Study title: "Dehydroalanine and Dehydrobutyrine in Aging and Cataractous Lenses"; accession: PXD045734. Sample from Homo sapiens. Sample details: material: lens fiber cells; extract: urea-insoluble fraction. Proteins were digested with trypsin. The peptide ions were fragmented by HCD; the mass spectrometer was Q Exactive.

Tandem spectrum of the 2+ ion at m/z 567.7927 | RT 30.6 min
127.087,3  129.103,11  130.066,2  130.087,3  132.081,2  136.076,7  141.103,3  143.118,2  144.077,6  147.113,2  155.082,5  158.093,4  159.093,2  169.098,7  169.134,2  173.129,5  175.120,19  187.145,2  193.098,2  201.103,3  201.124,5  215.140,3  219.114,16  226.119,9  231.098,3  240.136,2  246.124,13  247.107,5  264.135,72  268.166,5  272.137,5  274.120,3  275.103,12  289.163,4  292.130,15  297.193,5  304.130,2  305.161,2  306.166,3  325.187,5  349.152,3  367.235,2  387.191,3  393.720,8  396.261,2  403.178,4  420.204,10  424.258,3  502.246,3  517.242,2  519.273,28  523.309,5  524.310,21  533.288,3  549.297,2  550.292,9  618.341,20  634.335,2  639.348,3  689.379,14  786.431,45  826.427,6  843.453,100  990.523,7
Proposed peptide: (cam)-SFGPAVVMNR
Confidence: medium, 80%
Ion assignments: internal GP-CO = 127.087 | internal PA-CO = 141.103 | internal GP = 155.082 | y1-NH3 = 158.093 | internal PA = 169.098 | y1 = 175.120 | internal GPA = 226.119 | a2 = 264.135 | internal PAV = 268.166 | y2-NH3 = 272.137 | b2-H2O = 274.120 | y2 = 289.163 | b2 = 292.130 | internal GPAV = 325.187 | b3 = 349.152 | internal PAVV = 367.235 | y7^2 = 393.720 | y3-NH3 = 403.178 | y3 = 420.204 | y4-NH3 = 502.246 | b5 = 517.242 | y4 = 519.273 | y5 = 618.341 | y6 = 689.379 | y7 = 786.431 | y8-NH3 = 826.427 | y8 = 843.453 | y9 = 990.523